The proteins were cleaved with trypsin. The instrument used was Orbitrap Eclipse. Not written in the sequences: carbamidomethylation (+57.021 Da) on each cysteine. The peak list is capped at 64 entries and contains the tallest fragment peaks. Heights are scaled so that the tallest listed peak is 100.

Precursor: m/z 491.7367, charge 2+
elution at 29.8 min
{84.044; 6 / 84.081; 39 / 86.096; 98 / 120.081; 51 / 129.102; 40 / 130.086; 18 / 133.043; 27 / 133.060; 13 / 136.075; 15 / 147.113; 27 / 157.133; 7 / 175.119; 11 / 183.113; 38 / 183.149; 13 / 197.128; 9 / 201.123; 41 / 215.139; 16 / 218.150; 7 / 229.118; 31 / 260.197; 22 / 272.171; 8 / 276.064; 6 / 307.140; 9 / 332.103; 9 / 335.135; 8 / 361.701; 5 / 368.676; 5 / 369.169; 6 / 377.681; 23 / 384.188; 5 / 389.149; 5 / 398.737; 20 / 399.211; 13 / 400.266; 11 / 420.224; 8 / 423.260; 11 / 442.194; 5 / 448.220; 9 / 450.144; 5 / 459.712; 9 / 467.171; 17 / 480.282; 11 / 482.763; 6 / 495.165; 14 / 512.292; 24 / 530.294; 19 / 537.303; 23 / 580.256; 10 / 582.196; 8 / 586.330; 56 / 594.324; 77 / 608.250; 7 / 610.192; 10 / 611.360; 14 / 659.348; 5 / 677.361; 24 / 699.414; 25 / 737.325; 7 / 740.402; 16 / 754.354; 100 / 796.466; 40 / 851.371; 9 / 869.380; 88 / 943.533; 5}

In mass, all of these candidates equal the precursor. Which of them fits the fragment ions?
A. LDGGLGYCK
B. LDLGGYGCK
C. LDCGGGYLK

Option C, LDCGGGYLK. Matched b and y fragment ions: 6 for A, 6 for B and 11 for C.

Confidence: very strong
Assignments: 84.08 [imm. K-NH3] | 86.10 [imm. L/I] | 129.10 [y1-H2O] | 130.09 [y1-NH3] | 133.04 [imm. C(cam)] | 136.08 [imm. Y] | 147.11 [y1] | 201.12 [a2] | 229.12 [b2] | 260.20 [y2] | 276.06 [internal-DC] | 332.10 [internal-CGGG] | 335.14 [internal-GGGY] | 369.17 [y7-NH3^2+] | 377.68 [y7^2+] | 389.15 [b3] | 423.26 [y3] | 480.28 [y4] | 537.30 [y5] | 594.32 [y6] | 737.33 [y7-NH3] | 754.35 [y7] | 851.37 [y8-H2O] | 869.38 [y8]
Probably mixed in: KNSTVFPLGEKPR [z=3] - 175.12 [y1] | 272.17 [y2] | 400.27 [y3] | 530.29 [b5] | 586.33 [y5] | 677.36 [b6] | 699.41 [y6] | 796.47 [y7] | 943.53 [y8]